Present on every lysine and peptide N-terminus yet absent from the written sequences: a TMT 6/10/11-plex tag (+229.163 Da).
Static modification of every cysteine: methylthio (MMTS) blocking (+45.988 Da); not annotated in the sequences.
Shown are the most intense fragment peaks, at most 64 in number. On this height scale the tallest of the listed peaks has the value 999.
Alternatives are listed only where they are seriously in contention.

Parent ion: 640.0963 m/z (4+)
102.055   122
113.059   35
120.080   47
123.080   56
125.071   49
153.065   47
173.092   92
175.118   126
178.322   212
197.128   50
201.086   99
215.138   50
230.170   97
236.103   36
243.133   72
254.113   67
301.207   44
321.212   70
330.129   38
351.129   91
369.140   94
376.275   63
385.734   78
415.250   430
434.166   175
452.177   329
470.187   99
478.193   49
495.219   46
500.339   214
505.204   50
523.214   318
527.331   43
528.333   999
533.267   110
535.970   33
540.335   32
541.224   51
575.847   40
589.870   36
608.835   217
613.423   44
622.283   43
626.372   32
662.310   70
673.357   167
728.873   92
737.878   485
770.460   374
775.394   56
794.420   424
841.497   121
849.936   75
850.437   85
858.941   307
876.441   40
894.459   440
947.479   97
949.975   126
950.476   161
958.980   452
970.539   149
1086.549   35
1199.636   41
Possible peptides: {"ANLLQ(deam)AEIEELRATLEQTER": "99%"}
Neutral mass: 2556.356 Da | Residues the ladder does not order: L11-R12, Q17-E19
Peak identities: Imm-E (102.06) | AT internal (173.09) | y1 (175.12) | TL-H2O internal (197.13) | Q(deam)A internal (201.09) | TL internal (215.14) | tag ion (230.17) | LQ(deam) internal (243.13) | b1 (301.21) | Q(deam)AE internal (330.13) | b2 (415.25) | a3 (500.34) | b3 (528.33) | y4 (533.27) | y10(2+) (608.84) | y5 (662.31) | y11(2+) (673.36) | y12-H2O(2+) (728.87) | y12(2+) (737.88) | b5 (770.46) | y6 (775.39) | y13(2+) (794.42) | b6 (841.50) | y14-H2O(2+) (849.94) | y14-H2O(2+)+i (850.44) | y14(2+) (858.94) | y7 (876.44) | y15(2+) (894.46) | y8 (947.48) | y16-H2O(2+) (949.98) | y16-NH3(2+) (950.48) | y16(2+) (958.98) | b7 (970.54) | y9-NH3 (1086.55) | y10-NH3 (1199.64)

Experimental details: Source organism: Mus musculus. The sample: strain: C57BL/6J; material: quadriceps muscle; extract: TiO2 phosphopeptide enrichment (acetyl-lysine flow-through); sex: female; mixed groups: young, aged, aged + Corylin, pooled reference. Enzyme: trypsin. Instrument: Orbitrap Fusion Lumos.